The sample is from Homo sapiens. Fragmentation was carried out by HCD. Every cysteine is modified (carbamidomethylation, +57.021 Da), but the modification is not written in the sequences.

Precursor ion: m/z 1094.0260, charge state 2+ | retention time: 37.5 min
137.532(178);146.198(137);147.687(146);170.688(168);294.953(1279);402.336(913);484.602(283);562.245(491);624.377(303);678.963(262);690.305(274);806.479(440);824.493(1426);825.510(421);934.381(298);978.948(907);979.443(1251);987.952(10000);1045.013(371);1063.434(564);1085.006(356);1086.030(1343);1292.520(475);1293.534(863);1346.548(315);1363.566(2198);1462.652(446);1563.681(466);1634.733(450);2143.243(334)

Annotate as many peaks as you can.
562.245 → y5
690.305 → y6 +Q
934.381 → y8 +DE
1063.434 → y9 +E
1292.520 → y11 +TQ
1363.566 → y12 +A
1462.652 → y13 +V
1563.681 → y14 +T
1634.733 → y15 +A
987.952 → y19 2+
624.377 → b7
824.493 → b9 +TV
1346.548 → y12-NH3
978.948 → y19-H2O 2+
979.443 → y19-NH3 2+
806.479 → b9-H2O
1085.006 → p-H2O 2+

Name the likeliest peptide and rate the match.
VLPGSVATVATQEDEQGDENK
Match confidence: confident
Other candidates: none close

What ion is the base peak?
Ion y19 2+ is the peak at m/z 987.952: the last 19 residues (PGSVATVATQEDEQGDENK), charge 2+.